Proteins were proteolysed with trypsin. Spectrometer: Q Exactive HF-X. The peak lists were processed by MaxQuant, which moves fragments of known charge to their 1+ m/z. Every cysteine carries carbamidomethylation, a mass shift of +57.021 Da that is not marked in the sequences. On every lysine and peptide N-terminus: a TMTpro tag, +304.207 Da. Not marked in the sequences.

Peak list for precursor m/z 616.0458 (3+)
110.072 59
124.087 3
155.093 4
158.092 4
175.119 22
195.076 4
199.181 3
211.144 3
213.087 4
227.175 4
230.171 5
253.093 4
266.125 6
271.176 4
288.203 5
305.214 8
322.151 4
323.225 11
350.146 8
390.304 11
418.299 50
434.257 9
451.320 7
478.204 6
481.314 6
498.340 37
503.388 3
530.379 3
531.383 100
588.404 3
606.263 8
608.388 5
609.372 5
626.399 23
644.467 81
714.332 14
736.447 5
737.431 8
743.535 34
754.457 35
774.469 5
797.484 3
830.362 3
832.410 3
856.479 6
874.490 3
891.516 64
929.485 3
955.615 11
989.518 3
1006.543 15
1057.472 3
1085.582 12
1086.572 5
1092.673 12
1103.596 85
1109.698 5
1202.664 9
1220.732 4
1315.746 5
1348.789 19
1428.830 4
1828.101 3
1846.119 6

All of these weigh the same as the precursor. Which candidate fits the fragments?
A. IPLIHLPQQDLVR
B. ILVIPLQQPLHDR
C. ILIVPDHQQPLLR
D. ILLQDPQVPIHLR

Option C.

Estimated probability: 0.99
What each peak is:
| m/z | ion |
|---|---|
| 175.119 | y1 +R |
| 288.203 | y2 +L |
| 498.340 | y4 +PL |
| 626.399 | y5 +Q |
| 754.457 | y6 +Q |
| 891.516 | y7 +H |
| 1006.543 | y8 +D |
| 1103.596 | y9 +P |
| 1202.664 | y10 +V |
| 1315.746 | y11 +I |
| 1428.830 | y12 +L |
| 418.299 | b1 +I |
| 531.383 | b2 +L |
| 644.467 | b3 +I |
| 743.535 | b4 +V |
| 955.615 | b6 +PD |
| 1092.673 | b7 +H |
| 1220.732 | b8 +Q |
| 1348.789 | b9 +Q |
| 158.092 | y1-NH3 |
| 271.176 | y2-NH3 |
| 481.314 | y4-NH3 |
| 609.372 | y5-NH3 |
| 737.431 | y6-NH3 |
| 874.490 | y7-NH3 |
| 989.518 | y8-NH3 |
| 1085.582 | y9-H2O |
| 1086.572 | y9-NH3 |
| 390.304 | a1 |
| 503.388 | a2 |
| 1846.119 | prec |
| 199.181 | int. LI-CO |
| 211.144 | int. PL |
| 213.087 | int. PD |
| 227.175 | int. LI |
| 253.093 | int. DH |
| 266.125 | int. HQ |
| 350.146 | int. PDH |
| 478.204 | int. PDHQ |
| 606.263 | int. PDHQQ |
| 110.072 | imm. H |
| 305.214 | whole tag |